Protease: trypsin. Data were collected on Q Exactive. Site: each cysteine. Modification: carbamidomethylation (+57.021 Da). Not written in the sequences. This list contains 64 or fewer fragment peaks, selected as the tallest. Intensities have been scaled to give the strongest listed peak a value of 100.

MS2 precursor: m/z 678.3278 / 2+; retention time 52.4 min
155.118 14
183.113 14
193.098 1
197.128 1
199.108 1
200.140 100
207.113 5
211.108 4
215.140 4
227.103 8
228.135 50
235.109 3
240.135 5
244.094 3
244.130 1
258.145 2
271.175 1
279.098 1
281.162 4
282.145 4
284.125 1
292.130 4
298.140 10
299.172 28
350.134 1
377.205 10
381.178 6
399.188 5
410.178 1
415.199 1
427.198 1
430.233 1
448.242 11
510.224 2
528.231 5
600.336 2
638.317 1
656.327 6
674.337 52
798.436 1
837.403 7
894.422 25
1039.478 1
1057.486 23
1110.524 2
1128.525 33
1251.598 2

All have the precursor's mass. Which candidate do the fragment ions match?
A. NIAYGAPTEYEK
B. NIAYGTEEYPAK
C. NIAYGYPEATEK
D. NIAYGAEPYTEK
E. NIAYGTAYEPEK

C fits best.

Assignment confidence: confident
Ion assignments:
377.205 → y3+
448.242 → y4+
674.337 → y6+
837.403 → y7+
894.422 → y8+
1057.486 → y9+
1128.525 → y10+
228.135 → b2+
299.172 → b3+
258.145 → y2-H2O+
430.233 → y4-H2O+
656.327 → y6-H2O+
1039.478 → y9-H2O+
1110.524 → y10-H2O+
211.108 → b2-NH3+
281.162 → b3-H2O+
282.145 → b3-NH3+
200.140 → a2+
271.175 → a3+
199.108 → internal PE-CO
207.113 → internal AY-CO
227.103 → internal PE
235.109 → internal AY
292.130 → internal AYG
298.140 → internal PEA
399.188 → internal PEAT
528.231 → internal PEATE